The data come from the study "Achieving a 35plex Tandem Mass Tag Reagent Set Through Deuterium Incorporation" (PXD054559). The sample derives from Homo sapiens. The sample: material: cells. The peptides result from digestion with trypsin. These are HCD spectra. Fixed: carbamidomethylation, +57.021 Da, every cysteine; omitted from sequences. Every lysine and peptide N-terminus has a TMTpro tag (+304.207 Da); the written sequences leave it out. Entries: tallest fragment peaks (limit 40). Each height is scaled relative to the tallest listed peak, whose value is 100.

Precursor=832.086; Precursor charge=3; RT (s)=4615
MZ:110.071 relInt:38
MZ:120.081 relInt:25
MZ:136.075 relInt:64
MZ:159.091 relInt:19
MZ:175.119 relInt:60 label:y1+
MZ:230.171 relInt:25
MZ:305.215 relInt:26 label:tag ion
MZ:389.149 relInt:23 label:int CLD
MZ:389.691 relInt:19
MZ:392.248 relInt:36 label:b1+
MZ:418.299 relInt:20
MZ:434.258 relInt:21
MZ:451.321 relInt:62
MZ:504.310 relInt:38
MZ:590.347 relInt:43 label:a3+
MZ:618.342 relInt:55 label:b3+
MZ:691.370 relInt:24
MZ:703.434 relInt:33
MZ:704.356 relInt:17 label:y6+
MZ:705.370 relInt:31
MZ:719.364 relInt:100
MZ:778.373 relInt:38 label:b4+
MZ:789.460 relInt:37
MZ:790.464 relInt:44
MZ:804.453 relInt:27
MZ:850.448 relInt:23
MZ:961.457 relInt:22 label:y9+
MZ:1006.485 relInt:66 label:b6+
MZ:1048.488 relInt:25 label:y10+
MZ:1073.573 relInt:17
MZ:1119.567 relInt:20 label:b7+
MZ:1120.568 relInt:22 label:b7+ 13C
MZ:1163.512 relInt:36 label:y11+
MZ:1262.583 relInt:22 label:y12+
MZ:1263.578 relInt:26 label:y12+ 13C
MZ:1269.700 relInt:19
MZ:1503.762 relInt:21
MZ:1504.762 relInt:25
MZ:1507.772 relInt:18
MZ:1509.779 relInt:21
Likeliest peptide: SPECLDLLVDSGAEVEATER
Probability: 99%
Next best: none in contention
Molecular formula: C98[13C]7H173N25[15N]2O40S; Calculated mass: 2493.2229 Da; Intensity explained: 41%; Bond coverage: 11 of 19; Protein: Nuclear factor NF-kappa-B p100 subunit (NFKB2, Q00653); Species: Homo sapiens; Observed mass: 2493.236 Da; Order taken from the database: P2-E3, L5-D6, G12-E14, V15-E19